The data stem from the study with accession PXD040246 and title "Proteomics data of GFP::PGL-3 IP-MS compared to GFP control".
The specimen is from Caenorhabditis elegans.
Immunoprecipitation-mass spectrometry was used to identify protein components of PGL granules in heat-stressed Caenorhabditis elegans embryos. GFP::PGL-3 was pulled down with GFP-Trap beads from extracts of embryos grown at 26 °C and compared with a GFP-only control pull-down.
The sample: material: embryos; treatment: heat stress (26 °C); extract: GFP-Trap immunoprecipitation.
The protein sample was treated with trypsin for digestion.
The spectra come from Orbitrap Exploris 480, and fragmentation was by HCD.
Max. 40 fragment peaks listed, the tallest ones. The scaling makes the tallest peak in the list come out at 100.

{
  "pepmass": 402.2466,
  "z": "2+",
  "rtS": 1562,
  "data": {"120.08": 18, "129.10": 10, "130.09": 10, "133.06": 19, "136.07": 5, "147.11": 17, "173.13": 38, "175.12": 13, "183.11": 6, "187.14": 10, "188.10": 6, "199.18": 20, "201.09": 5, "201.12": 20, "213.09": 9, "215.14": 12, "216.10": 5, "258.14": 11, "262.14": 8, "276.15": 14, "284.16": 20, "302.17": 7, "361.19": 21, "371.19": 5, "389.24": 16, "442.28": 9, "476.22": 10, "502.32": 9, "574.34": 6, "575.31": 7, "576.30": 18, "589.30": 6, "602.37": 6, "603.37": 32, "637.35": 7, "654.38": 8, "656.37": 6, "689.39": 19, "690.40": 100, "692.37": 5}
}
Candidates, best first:
#1 ISTLLEK | 50%
#2 LSTLLEK | 50%
The I/L forms fit the peaks equally well.
Measured neutral mass: 802.479 Da
What each peak is for the leading candidate:
- 129.10: y1-18
- 130.09: y1-17
- 147.11: y1
- 173.13: a2
- 183.11: b2-18
- 187.14: int. TL-28
- 201.12: b2
- 215.14: int. TL
- 258.14: y2-18
- 276.15: y2
- 284.16: b3-18
- 389.24: y3
- 502.32: y4
- 603.37: y5
- 690.40: y6